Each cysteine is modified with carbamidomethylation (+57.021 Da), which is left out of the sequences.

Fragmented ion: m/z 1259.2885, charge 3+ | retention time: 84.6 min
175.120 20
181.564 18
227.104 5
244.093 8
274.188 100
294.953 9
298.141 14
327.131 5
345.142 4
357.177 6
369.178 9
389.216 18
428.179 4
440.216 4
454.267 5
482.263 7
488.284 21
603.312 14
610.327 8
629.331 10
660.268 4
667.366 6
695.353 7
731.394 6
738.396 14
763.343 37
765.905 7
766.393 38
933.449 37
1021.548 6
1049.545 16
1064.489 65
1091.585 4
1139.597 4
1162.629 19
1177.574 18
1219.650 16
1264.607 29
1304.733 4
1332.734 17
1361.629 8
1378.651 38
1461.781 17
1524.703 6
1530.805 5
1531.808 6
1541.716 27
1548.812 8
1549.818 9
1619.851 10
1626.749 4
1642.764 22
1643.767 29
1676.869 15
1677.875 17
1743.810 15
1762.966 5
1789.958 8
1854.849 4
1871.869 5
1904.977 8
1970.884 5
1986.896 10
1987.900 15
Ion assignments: y1 at 175.120; y2 at 274.188; y3 at 389.216; y4 at 488.284; y5 at 603.312; y6 at 763.343; y7 at 933.449; y8 at 1064.489; y9 at 1177.574; y10 at 1264.607; y11 at 1378.651; y12 at 1541.716; y13 at 1642.764; y14 at 1743.810; y15 at 1871.869; y16 at 1986.896; b3 at 298.141; b4 at 369.178; b5 at 482.263; b6 at 629.331; b7 at 766.393; b10 at 1049.545; b11 at 1162.629; b12 at 1219.650; b12(2+) at 610.327; b13 at 1332.734; b14 at 1461.781; b14(2+) at 731.394; b15 at 1548.812; b16 at 1619.851; b17 at 1676.869; b18 at 1789.958; b19 at 1904.977; y11-17 at 1361.629; y15-17 at 1854.849; b15-18 at 1530.805; b15-18(2+) at 765.905; a5 at 454.267; a7 at 738.396; a10 at 1021.548; a13 at 1304.733; internal PE at 227.104; internal DQ at 244.093; internal DQT-18 at 327.131; internal DQT at 345.142; internal IDQ at 357.177; internal PEALFH at 695.353; b15-18 iso1 at 1531.808; b15 iso1 at 1549.818; y13 iso1 at 1643.767; b17 iso1 at 1677.875; y16 iso1 at 1987.900
Proposed peptide: APEALFHPSVLGLESAGIDQTTYNSIMK(+42.01)CDVDVR, 99%
Chemical formula: C164H259N43O55S2 | Mass error: +5.4 ppm | Explained intensity: 92% | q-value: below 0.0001 | Protein match: Actin (ACT1, P60010) | Residues: 257-290 | Measured neutral mass: 3774.844 Da | Order not shown by the fragments: A1-E3, P8-V10

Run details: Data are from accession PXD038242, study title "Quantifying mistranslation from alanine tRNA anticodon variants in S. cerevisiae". Sample: Saccharomyces cerevisiae. Sample conditions: material: cells; medium: medium lacking leucine and uracil. Protein digestion was performed with trypsin. MS instrument: Orbitrap Eclipse | fragmentation: HCD.